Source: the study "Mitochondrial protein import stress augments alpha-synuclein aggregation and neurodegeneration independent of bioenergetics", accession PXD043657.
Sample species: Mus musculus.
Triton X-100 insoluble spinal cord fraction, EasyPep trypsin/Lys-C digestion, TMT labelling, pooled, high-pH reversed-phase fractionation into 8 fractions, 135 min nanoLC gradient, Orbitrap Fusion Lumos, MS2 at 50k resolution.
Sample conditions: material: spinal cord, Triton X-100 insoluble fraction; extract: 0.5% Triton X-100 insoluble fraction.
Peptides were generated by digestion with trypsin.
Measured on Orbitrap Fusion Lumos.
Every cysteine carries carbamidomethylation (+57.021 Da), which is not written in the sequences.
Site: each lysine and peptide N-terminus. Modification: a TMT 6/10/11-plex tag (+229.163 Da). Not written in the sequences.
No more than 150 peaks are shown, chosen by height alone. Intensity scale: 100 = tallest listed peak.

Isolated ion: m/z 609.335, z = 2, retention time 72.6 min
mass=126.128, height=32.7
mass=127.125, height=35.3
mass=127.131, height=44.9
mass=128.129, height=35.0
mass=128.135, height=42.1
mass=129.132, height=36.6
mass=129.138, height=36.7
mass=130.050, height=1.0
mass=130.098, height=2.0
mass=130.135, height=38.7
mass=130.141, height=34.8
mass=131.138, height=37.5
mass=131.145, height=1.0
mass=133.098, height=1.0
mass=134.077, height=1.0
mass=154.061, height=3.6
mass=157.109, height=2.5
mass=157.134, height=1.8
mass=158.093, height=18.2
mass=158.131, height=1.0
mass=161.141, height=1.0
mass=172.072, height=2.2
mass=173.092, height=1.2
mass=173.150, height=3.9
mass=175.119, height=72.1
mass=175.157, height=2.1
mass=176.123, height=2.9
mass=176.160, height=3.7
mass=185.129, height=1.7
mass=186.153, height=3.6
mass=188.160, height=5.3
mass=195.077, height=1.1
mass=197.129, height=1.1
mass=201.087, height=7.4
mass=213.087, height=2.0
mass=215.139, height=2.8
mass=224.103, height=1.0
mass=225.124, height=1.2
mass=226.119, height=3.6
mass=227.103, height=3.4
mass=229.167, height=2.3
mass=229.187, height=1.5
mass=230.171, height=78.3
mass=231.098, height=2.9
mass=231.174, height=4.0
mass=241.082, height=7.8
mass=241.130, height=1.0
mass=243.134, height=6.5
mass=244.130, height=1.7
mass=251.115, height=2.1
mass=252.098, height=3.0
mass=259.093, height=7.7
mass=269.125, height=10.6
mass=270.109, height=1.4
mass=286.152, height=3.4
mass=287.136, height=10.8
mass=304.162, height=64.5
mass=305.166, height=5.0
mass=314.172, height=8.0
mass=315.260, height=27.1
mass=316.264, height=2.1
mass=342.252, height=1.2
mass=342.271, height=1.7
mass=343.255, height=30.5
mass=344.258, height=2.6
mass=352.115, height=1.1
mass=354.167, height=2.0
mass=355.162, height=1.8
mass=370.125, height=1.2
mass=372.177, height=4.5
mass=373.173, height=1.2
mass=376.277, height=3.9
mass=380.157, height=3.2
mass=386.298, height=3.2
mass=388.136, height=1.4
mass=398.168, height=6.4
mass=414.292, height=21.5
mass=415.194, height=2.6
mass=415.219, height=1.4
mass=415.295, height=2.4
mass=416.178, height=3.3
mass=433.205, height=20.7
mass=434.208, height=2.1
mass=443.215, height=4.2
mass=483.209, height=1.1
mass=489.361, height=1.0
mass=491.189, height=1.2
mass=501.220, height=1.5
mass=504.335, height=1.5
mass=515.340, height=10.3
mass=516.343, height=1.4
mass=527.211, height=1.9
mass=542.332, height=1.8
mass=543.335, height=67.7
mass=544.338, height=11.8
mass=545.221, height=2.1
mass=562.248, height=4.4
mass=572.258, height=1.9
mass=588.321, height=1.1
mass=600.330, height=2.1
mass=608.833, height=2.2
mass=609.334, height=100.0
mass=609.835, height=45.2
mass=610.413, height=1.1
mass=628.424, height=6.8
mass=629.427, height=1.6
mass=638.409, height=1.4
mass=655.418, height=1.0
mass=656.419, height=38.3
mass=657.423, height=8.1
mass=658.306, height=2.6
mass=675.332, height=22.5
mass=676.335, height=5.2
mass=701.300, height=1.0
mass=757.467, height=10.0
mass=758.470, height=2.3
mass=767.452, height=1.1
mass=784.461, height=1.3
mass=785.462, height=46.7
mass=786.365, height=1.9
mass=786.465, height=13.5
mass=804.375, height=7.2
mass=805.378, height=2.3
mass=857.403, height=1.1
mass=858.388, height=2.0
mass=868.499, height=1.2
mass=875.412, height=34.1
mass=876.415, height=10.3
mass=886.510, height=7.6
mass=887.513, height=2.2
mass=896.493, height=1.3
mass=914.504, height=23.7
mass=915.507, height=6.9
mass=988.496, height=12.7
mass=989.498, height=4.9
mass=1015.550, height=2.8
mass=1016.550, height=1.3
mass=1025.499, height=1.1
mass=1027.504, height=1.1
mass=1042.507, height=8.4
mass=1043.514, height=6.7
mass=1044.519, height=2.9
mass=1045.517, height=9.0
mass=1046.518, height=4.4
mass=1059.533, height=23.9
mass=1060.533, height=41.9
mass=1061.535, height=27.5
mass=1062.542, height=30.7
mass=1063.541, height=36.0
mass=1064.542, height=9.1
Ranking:
  IAELEEER, 99%
Mods: only the fixed ones | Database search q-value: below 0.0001 | Protein's organism: Mus musculus
Fragment assignments:
y1: 175.119
y2: 304.162
y3: 433.205
y4: 562.248
y5: 675.332
y6: 804.375
y7: 875.412
b1: 343.255
b2: 414.292
b3: 543.335
b4: 656.419
b5: 785.462
b6: 914.504
y1-H2O: 157.109
y1-NH3: 158.093
y2-H2O: 286.152
y2-NH3: 287.136
y3-H2O: 415.194
y3-NH3: 416.178
y4-NH3: 545.221
y5-NH3: 658.306
y6-H2O: 786.365
y7-H2O: 857.403
y7-NH3: 858.388
b4-H2O: 638.409
b5-H2O: 767.452
b6-H2O: 896.493
a1: 315.260
a2: 386.298
a3: 515.340
a4: 628.424
a5: 757.467
a6: 886.510
prec-H2O++: 600.330
prec++: 609.334
int(AE-CO): 173.092
int(AE): 201.087
int(EL-CO): 215.139
int(EL-H2O): 225.124
int(EE-CO): 231.098
int(EE-H2O): 241.082
int(EL): 243.134
int(EE): 259.093
int(AEL): 314.172
int(ELE-H2O): 354.167
int(EEE-H2O): 370.125
int(ELE): 372.177
int(EEE): 388.136
int(AELE): 443.215
int(ELEE): 501.220
intact tag: 230.171
tag reporter: 126.128
tag reporter: 127.125
tag reporter: 127.131
tag reporter: 128.129
tag reporter: 128.135
tag reporter: 129.132
tag reporter: 129.138
tag reporter: 130.135
tag reporter: 130.141
tag reporter: 131.138
tag reporter: 131.145
y1 iso1: 176.123
intact tag iso1: 231.174
y2 iso1: 305.166
a1 iso1: 316.264
b1 iso1: 344.258
b2 iso1: 415.295
y3 iso1: 434.208
a3 iso1: 516.343
b3 iso1: 544.338
prec++ iso1: 609.835
a4 iso1: 629.427
b4 iso1: 657.423
y5 iso1: 676.335
a5 iso1: 758.470
b5 iso1: 786.465
y6 iso1: 805.378
y7 iso1: 876.415
a6 iso1: 887.513
b6 iso1: 915.507